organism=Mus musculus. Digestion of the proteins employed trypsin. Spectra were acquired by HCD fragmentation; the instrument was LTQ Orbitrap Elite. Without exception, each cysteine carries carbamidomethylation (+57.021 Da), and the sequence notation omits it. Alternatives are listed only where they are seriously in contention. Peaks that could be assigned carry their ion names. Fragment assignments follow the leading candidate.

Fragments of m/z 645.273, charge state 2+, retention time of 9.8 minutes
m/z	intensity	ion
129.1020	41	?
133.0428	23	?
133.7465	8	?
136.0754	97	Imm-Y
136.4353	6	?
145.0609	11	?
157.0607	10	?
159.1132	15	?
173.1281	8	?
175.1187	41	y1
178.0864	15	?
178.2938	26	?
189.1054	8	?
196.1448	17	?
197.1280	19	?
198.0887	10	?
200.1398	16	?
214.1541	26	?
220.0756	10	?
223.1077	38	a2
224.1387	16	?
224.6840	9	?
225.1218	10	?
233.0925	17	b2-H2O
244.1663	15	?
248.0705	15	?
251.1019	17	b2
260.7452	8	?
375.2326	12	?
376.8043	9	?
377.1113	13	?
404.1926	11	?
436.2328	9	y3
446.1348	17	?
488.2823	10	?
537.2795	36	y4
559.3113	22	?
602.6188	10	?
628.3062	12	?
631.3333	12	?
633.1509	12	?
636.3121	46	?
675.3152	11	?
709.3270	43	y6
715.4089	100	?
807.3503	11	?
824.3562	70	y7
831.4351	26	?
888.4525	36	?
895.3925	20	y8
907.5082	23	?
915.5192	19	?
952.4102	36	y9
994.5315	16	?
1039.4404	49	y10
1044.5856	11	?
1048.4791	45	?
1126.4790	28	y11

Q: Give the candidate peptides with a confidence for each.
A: YSSGAN[+0.9840]GDTFNR
Confidence in the match: 0.99